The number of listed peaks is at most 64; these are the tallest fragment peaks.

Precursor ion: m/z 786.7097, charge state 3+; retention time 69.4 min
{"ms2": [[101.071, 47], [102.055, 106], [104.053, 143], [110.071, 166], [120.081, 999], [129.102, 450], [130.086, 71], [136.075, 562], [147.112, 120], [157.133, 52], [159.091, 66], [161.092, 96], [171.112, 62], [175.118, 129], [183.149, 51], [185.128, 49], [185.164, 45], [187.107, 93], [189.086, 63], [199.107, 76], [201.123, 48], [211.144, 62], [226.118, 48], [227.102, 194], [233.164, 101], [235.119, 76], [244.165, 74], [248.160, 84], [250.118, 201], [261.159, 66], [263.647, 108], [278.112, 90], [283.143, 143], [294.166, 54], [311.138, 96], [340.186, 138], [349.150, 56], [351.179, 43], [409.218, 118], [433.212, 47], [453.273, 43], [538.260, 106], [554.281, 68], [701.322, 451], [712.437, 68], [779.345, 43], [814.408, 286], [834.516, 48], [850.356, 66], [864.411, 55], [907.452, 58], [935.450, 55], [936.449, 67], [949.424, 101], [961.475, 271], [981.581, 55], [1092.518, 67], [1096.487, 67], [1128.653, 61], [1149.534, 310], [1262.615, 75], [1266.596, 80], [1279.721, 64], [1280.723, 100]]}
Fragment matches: 102.055 [E immonium], 104.053 [M immonium], 120.081 [F immonium], 136.075 [Y immonium], 171.112 [internal-LG], 175.118 [y1], 233.164 [internal-FL-CO], 250.118 [a2], 261.159 [internal-FL], 278.112 [b2], 349.150 [b3], 409.218 [y3], 538.260 [y4], 701.322 [y5], 814.408 [y6], 850.356 [b7], 949.424 [b8], 961.475 [y7], 1092.518 [y8], 1096.487 [b9], 1149.534 [y9], 1262.615 [y10], 1266.596 [b11]
ID: NYAEAK[+58.0055]DVFLGMFLYEYAR - 70%
Neutral mass: 2357.107 Da

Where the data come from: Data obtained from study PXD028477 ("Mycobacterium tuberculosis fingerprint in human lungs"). Species listed for the study: Homo sapiens and Mycobacterium tuberculosis H37Rv. Peptides were produced with trypsin as the protease. Data acquired on Q Exactive HF-X.